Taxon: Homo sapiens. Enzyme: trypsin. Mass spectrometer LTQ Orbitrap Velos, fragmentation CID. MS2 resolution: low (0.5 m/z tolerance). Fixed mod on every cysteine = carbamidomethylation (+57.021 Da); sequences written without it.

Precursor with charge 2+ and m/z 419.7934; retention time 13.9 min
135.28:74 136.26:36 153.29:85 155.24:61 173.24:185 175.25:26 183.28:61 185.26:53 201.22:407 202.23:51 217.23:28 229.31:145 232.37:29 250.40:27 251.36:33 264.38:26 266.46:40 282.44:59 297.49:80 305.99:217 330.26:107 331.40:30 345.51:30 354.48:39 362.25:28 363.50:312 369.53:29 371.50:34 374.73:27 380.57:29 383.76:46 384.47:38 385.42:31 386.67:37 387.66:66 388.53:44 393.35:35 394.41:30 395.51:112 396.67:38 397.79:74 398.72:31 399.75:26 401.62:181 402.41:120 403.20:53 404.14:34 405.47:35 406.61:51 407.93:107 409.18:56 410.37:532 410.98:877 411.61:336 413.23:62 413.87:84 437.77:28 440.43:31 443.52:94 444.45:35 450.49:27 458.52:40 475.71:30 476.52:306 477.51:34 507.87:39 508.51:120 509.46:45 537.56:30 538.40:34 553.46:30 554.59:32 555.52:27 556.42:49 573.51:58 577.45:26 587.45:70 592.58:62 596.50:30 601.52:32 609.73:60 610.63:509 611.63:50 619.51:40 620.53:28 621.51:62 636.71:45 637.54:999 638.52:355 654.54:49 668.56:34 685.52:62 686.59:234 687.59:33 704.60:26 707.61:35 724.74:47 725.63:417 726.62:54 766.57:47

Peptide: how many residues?
A total of 7 residues.

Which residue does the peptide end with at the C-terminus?
K = lysine.

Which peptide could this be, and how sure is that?
IDK(+6.02)PILK(+6.02) 0.95

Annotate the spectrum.
410.98 [precursor-H2O++], 610.63 [y5], 725.63 [y6], 201.22 [a2], 363.50 [y6++ or b3], 476.52 [y4], 686.59 [b6], 305.99 [y5++], 229.31 [b2], 153.29 [y1], 135.28 [y1-H2O], 573.51 [b5], 726.62 [y6 isotope], 611.63 [y5 isotope], 707.61 [y6-H2O], 477.51 [y4 isotope], 668.56 [b6-H2O], 687.59 [b6 isotope]

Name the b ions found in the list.
b2, b5 and b6.

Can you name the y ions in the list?
y1, y4, y5 and y6.